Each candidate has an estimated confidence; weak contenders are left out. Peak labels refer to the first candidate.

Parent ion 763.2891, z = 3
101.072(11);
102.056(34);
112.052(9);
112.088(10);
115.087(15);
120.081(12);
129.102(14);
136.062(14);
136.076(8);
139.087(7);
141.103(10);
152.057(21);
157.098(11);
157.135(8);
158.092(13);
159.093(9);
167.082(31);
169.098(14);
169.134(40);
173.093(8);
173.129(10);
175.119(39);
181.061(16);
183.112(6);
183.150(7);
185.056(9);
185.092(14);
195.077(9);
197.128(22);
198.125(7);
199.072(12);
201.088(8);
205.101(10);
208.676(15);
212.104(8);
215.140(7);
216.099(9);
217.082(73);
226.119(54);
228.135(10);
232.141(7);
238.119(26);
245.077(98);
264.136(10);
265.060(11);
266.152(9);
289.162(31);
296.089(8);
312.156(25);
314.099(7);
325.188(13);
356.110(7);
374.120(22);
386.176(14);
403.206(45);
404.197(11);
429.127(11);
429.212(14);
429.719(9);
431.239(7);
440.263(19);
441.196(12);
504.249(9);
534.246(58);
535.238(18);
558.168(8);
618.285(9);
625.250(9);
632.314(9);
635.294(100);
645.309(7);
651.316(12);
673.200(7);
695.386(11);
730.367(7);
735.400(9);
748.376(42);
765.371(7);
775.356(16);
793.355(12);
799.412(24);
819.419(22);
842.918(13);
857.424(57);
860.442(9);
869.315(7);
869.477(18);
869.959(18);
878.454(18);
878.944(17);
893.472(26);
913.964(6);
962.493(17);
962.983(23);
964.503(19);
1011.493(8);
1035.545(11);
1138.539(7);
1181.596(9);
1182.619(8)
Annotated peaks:
102.056 → immonium E
112.088 → immonium R-NH3
158.092 → y1-NH3
175.119 → y1
217.082 → a2
232.141 → y2
245.077 → b2
289.162 → y3
312.156 → int. PVD
356.110 → b3-H2O
374.120 → b3
386.176 → y4-NH3
403.206 → y4
441.196 → int. EPVD
534.246 → y5
635.294 → y6
730.367 → y7-H2O
748.376 → y7
819.419 → y8
Best match: DEEPVDES[+79.9663]DEDEALTMNGGR (99%)
Mods: phosphorylation on S8; Molecular formula: C86H135N24O45PS; Intensity explained: 38%; Cleavages seen: 10 of 19; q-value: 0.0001; Source protein: ATP-dependent bile acid permease (NCU03591, Q7S770); Protein's organism: Neurospora crassa

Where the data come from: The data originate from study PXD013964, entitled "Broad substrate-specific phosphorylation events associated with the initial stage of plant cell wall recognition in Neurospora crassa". Material from Neurospora crassa was analysed. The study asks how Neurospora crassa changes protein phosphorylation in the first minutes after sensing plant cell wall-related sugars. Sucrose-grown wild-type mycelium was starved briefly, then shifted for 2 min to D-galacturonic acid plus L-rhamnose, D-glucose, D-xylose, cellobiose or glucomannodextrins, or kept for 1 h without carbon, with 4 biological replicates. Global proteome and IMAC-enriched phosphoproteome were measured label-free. Experimental condition: strain: FGSC 2489; genotype: wild type; medium: Vogel's salts, pre-grown on 2% sucrose; treatment: glucomannodextrins; dose: 2 mM; time: 2 minute; extract: IMAC phosphopeptide enrichment. Protein cleavage by trypsin. Measured on Q Exactive.